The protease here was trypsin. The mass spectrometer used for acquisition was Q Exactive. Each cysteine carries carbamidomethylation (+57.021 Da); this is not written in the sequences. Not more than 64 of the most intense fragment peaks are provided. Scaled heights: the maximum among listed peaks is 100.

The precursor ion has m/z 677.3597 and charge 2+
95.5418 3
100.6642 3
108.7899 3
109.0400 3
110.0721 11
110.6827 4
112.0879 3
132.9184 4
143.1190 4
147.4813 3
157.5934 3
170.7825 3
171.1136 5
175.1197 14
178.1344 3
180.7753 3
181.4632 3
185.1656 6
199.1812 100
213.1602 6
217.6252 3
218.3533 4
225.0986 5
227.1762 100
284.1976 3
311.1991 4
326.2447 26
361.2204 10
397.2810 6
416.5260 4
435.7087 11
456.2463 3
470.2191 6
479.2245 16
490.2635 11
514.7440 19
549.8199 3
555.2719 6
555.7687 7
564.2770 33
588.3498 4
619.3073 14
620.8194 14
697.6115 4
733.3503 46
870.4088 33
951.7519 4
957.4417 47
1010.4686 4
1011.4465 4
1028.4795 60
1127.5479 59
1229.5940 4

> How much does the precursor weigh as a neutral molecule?
1352.705 Da, found by subtracting 1.00728 from the m/z and multiplying the difference by 2.

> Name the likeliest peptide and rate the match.
IIVASHNEESVR (very high, 99%)

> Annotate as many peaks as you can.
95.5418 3 unassigned
100.6642 3 unassigned
108.7899 3 unassigned
109.0400 3 unassigned
110.0721 11 imm. H
110.6827 4 unassigned
112.0879 3 imm. R-NH3
132.9184 4 unassigned
143.1190 4 int. VA-CO
147.4813 3 unassigned
157.5934 3 unassigned
170.7825 3 unassigned
171.1136 5 int. VA
175.1197 14 y(1)
178.1344 3 unassigned
180.7753 3 unassigned
181.4632 3 unassigned
185.1656 6 int. IV-CO
199.1812 100 a(2)
213.1602 6 int. IV
217.6252 3 unassigned
218.3533 4 unassigned
225.0986 5 int. SH
227.1762 100 b(2)
284.1976 3 int. IVA
311.1991 4 unassigned
326.2447 26 b(3)
361.2204 10 y(3)
397.2810 6 b(4)
416.5260 4 unassigned
435.7087 11 y(7)++
456.2463 3 unassigned
470.2191 6 y(8)-H2O++
479.2245 16 y(8)++
490.2635 11 y(4)
514.7440 19 y(9)++
549.8199 3 unassigned
555.2719 6 y(10)-H2O++
555.7687 7 y(10)-NH3++
564.2770 33 y(10)++
588.3498 4 unassigned
619.3073 14 y(5)
620.8194 14 y(11)++
697.6115 4 unassigned
733.3503 46 y(6)
870.4088 33 y(7)
951.7519 4 unassigned
957.4417 47 y(8)
1010.4686 4 y(9)-H2O
1011.4465 4 y(9)-NH3
1028.4795 60 y(9)
1127.5479 59 y(10)
1229.5940 4 unassigned

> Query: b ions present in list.
b2, b3 and b4.

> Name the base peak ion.
Ion: b(2). m/z: 227.1762. Corresponds to the first 2 residues (II), charge 1+.